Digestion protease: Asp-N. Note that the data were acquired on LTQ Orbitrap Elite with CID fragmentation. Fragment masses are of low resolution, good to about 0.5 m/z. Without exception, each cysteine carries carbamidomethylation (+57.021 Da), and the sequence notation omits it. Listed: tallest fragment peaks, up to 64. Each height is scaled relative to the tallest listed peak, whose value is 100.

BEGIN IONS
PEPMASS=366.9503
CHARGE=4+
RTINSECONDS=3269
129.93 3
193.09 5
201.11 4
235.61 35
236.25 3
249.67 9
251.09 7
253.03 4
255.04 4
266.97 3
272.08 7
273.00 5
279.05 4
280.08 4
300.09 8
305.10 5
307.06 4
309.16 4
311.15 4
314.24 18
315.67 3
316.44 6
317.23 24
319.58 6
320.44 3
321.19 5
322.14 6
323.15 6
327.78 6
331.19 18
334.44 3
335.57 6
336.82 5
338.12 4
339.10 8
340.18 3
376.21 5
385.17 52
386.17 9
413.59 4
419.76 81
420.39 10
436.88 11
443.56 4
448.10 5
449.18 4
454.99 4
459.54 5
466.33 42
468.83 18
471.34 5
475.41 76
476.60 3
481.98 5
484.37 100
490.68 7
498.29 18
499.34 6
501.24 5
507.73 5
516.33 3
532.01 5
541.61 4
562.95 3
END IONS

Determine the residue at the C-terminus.
It is lysine (K).

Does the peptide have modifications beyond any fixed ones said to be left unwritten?
None to report.

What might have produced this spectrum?
1) DRLLESLHPEQK (near certain)

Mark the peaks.
  484.37 y8++
  419.76 y7++
  385.17 b3
  314.24 b5++
  498.29 b4
  249.67 b4++
  386.17 b3 iso1
  272.08 b2
  499.34 b4 iso1
  501.24 y4